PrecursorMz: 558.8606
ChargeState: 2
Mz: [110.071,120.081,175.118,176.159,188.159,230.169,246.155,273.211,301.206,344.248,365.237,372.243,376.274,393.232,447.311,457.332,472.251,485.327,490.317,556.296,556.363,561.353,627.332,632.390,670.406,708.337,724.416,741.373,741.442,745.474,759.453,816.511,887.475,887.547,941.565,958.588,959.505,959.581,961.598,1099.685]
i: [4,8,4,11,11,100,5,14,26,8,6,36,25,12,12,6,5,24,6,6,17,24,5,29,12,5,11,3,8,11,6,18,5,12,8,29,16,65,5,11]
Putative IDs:
1. (+229.16)-AAIANAK(+229.16) (confidence 99%)
Formula: C44[13C]8H91N11[15N]2O13 | Share of listed intensity explained: 60% | Backbone bonds with an ion: 6 of 6 | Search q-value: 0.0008 | Protein match: U2A'/phosphoprotein 32 family A C-terminal domain-containing protein (NEMVEDRAFT_v1g236630, A7RTT8) | Position in protein: 203-209 | Order not shown by the fragments: none
Peaks accounted for:
- 230.169: whole tag
- 273.211: a(1)
- 301.206: b(1)
- 344.248: a(2)
- 372.243: b(2)
- 376.274: y(1)
- 447.311: y(2)
- 457.332: a(3)
- 485.327: b(3)
- 556.363: b(4)
- 561.353: y(3)
- 632.390: y(4)
- 670.406: b(5)
- 724.416: b(6)-NH3
- 741.442: b(6)
- 745.474: y(5)
- 816.511: y(6)

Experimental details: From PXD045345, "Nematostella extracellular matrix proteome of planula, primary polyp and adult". Source organism: Nematostella vectensis. The protease here was trypsin. MS used: Q Exactive.